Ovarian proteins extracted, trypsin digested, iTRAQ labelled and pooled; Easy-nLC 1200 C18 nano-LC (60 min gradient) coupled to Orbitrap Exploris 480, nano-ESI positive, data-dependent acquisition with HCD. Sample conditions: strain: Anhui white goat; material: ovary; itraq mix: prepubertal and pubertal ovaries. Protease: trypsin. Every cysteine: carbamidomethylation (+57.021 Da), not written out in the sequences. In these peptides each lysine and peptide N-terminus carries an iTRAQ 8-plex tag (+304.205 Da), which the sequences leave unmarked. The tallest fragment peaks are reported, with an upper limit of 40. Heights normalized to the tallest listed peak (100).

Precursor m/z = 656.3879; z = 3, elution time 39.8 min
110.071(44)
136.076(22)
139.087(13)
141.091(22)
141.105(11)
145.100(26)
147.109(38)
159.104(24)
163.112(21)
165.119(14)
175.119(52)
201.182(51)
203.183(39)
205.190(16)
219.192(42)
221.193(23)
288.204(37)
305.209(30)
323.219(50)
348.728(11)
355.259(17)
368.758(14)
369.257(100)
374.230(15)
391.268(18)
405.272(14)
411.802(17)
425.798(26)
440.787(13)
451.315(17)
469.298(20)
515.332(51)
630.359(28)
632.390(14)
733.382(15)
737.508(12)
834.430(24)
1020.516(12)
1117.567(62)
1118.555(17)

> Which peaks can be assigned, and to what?
369.257 → b1++
1117.567 → y10
175.119 → y1
288.204 → y2
425.798 → b2++
834.430 → y8
733.382 → y7
1020.516 → y9
737.508 → b1

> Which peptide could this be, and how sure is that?
KIPWTAASSELR - confident

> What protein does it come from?
RRM domain-containing protein (A0A8C2NM05), residues 25 to 36; number of other genes with the same peptide: 4.

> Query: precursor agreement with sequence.
The theoretical m/z is 656.3893, which gives an error of -2.2 ppm.

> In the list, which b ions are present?
b1 and b2.